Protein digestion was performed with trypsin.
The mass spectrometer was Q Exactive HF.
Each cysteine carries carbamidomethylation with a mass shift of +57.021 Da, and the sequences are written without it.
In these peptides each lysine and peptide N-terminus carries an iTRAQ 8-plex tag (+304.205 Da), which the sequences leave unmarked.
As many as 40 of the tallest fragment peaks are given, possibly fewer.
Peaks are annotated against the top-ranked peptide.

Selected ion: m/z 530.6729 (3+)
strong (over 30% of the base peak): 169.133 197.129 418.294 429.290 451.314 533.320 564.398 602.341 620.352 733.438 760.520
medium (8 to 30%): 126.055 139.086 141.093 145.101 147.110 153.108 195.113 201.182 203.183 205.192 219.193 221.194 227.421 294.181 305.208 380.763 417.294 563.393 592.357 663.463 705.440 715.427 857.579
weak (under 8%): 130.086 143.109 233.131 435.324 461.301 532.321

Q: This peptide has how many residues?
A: Peptide length = 9 residues.

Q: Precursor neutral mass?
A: The neutral mass is 1588.997 Da, from (m/z − 1.00728) × 3.

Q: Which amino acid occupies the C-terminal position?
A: The residue is lysine (K).

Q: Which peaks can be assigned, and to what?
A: 169.133 PV-CO internal; 195.113 PP internal; 197.129 PV internal; 294.181 PPV internal; 305.208 cleaved tag; 380.763 y(4)²⁺; 418.294 b(1); 429.290 y(5)²⁺; 451.314 y(1); 533.320 b(2); 564.398 y(2); 592.357 a(3); 602.341 b(3)-H2O; 620.352 b(3); 663.463 y(3); 705.440 a(4); 715.427 b(4)-H2O; 733.438 b(4); 760.520 y(4); 857.579 y(5)

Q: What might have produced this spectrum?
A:
#1 LDSLPPVIK	very strong

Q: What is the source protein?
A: Nucleoporin Nup37 (NUP37, A0A452EME7), residues 86 to 94.

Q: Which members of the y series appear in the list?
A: y1, y2, y3, y4 and y5.

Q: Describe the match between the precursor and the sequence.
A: We calculate m/z 530.6744, so the error is -2.8 ppm.

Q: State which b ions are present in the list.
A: b1, b2, b3 and b4.